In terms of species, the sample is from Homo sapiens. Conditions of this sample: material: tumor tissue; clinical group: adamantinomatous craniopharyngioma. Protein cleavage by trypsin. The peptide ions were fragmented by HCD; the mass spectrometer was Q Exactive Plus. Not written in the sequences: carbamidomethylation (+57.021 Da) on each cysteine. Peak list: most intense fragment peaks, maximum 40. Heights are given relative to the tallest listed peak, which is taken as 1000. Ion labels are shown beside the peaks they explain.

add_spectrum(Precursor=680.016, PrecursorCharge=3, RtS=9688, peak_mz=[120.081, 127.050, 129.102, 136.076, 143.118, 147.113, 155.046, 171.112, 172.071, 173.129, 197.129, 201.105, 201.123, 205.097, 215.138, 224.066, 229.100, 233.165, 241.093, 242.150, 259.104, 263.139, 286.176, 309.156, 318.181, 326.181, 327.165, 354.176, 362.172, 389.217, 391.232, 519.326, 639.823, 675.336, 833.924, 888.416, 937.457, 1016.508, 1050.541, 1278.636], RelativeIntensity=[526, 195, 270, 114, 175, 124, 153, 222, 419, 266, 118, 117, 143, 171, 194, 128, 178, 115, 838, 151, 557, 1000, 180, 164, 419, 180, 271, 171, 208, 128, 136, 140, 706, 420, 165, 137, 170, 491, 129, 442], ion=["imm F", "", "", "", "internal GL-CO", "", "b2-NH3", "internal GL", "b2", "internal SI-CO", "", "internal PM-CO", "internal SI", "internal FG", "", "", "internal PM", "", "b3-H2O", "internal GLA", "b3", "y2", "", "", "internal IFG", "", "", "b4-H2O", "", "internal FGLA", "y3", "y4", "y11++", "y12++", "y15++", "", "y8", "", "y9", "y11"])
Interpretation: GNSIFGLAPMLSDTDKKPF (99%)
PTMs: none; Calculated mass: 2037.0241 Da; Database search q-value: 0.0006; From protein: Alkaline phosphatase, tissue-nonspecific isozyme (ALPL, P05186); Location: 392-410; Precursor neutral mass: 2037.026 Da; Termini: one end was not made by the enzyme; Order not shown by the fragments: G1-N2, F5-L7, P9-M10, S12-D15, P18-F19